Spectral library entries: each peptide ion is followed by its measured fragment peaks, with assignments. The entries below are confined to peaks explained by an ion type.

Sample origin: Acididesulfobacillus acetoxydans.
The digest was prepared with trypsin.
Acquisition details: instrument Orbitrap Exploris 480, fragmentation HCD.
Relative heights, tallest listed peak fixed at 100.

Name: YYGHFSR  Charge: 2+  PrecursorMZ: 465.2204
110.072 7 imm. H
112.087 1 imm. R-NH3
136.076 100 imm. Y
167.093 4 int. GH-CO
175.120 7 y1
195.089 7 int. GH
262.152 6 y2
273.644 17 y4++
299.141 39 a2
302.155 19 y5++
327.136 4 b2
342.159 4 int. GHF
358.153 3 int. YGH
375.174 1 y6-NH3++
383.687 20 y6++
392.194 2 y3-NH3
409.221 21 y3
429.190 1 int. GHFS
456.705 5 prec-NH3++
493.221 3 a4
505.220 1 int. YGHF
521.215 1 b4
529.254 1 y4-NH3
546.281 11 y4
585.291 2 y5-H2O
586.277 4 y5-NH3
603.303 91 y5
749.341 2 y6-NH3
766.367 33 y6
Confidence: 0.99